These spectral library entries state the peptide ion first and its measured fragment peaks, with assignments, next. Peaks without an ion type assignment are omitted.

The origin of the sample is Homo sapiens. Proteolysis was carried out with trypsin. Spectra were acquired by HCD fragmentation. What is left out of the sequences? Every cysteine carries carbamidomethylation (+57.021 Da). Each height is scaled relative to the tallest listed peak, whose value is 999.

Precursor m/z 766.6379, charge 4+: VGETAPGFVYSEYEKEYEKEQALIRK
120.080,171 immonium F
129.102,628 a2
130.086,113 y1-17
136.076,242 immonium Y
145.097,121 int(TA-28)
147.112,228 y1
155.081,493 int(PG)
157.097,265 b2
173.092,101 int(TA)
187.071,199 int(GE)
226.119,113 int(APG)
258.145,103 a3
270.108,429 int(GET-18)
286.139,239 b3
288.118,331 int(GET)
302.149,719 int(PGF)
303.214,96 y2
359.156,163 int(GETA)
369.176,131 b4-18
387.188,92 b4
401.217,349 int(PGFV)
416.299,89 y3
440.213,165 b5-18
529.384,102 y4
564.283,111 int(PGFVY)
600.417,148 y5
703.888,101 y11^2
728.476,240 y6
832.453,140 y13^2
837.089,159 y20^3
857.521,290 y7
869.440,612 y21^3
893.129,96 y22^3
913.985,183 y14^2
978.508,107 y15^2
985.615,185 y8
1022.021,614 y16^2
1103.553,999 y17^2
1114.660,115 y9
1153.085,384 y18^2
1226.620,141 y19^2
1255.132,472 y20^2
1277.714,200 y10
1303.656,567 y21^2
1406.766,201 y11
1534.863,147 y12
P(correct): 0.99